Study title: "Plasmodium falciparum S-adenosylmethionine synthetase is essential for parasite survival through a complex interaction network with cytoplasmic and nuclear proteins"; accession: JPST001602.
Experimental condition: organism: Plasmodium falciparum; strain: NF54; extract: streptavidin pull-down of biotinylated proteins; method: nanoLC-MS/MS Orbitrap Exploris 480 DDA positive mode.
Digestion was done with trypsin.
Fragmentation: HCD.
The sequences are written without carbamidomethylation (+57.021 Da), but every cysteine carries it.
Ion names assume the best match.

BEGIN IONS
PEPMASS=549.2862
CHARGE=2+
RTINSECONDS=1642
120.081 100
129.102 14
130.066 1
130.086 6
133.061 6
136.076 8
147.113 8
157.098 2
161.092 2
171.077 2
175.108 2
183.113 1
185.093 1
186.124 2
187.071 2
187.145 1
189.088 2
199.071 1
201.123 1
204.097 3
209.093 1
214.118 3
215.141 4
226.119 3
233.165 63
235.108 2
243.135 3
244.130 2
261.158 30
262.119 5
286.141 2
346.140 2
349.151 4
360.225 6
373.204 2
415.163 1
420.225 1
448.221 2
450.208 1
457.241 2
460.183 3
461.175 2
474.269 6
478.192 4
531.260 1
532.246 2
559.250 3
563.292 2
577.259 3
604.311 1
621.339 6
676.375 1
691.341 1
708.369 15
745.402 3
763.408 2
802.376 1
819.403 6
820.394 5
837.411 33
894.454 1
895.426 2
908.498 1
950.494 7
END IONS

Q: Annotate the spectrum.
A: 120.081 (immonium F); 129.102 (y1-H2O); 130.086 (y1-NH3); 147.113 (y1); 186.124 (int(NV-CO)); 214.118 (int(NV)); 215.141 (int(LE-CO)); 233.165 (a2); 235.108 (int(SF)); 243.135 (int(LE)); 244.130 (y2-NH3); 261.158 (b2); 262.119 (int(FN)); 349.151 (int(SFN)); 360.225 (y3); 448.221 (int(SFNV)); 457.241 (y4-NH3); 474.269 (y4); 478.192 (int(ESFN)); 604.311 (y5-NH3); 621.339 (y5); 691.341 (y6-NH3); 708.369 (y6); 819.403 (b7-H2O); 820.394 (b7-NH3); 837.411 (b7); 950.494 (y8)

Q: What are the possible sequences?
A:
* FLESFNVNK (almost certain, 99%)

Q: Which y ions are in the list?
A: y1, y3, y4, y5, y6 and y8.

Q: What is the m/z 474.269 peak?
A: That's y4 at m/z 474.269, in other words the last 4 residues (NVNK), charge 1+.

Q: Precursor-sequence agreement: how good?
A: Calculation gives m/z 549.2849, hence an error of +2.3 ppm.

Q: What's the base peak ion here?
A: Peak m/z 120.081 -> immonium F: the immonium ion of phenylalanine.